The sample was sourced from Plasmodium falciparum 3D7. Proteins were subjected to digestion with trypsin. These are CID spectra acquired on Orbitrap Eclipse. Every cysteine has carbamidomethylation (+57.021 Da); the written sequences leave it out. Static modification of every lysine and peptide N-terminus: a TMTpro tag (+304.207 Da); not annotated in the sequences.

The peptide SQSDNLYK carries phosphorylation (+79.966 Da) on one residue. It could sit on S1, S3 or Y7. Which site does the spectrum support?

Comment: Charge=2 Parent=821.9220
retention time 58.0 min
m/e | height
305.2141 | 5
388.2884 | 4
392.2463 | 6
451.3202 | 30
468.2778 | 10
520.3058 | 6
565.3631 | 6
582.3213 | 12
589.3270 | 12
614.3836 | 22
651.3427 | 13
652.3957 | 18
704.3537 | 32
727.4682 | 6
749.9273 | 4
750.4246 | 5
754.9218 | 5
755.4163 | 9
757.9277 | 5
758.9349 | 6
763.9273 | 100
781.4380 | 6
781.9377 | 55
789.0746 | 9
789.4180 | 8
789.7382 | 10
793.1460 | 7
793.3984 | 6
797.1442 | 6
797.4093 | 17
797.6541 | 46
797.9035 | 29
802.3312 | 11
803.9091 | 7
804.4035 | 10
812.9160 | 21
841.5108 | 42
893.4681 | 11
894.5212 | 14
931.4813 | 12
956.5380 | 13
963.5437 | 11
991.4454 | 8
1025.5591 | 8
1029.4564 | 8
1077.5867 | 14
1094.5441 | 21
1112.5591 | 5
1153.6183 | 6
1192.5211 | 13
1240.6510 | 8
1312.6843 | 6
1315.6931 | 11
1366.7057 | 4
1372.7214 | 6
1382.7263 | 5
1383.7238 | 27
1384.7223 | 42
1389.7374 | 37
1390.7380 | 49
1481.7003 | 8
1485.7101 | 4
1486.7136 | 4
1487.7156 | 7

Site: S3. Peptide: SQS[+79.9663]DNLYK. The fragment evidence, b1 at 392.2463 and b2 at 520.3058, agrees with S3 but not with S1. A modification at S3 accounts for y2 at 614.3836, y4 at 841.5108 and y5 at 956.5380, whereas one at Y7 does not.

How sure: confident
Annotated peaks: 841.5108 is y4; 704.3537 is b4-H3PO4; 451.3202 is y1; 614.3836 is y2; 812.9160 is precursor-H2O²⁺; 1094.5441 is b7-H3PO4; 1192.5211 is b7; 956.5380 is y5; 931.4813 is b6-H3PO4; 589.3270 is b3-H3PO4; 802.3312 is b4; 1025.5591 is y6-H3PO4; 1029.4564 is b6; 520.3058 is b2; 727.4682 is y3; 1153.6183 is y7-H3PO4; 392.2463 is b1; 305.2141 is intact tag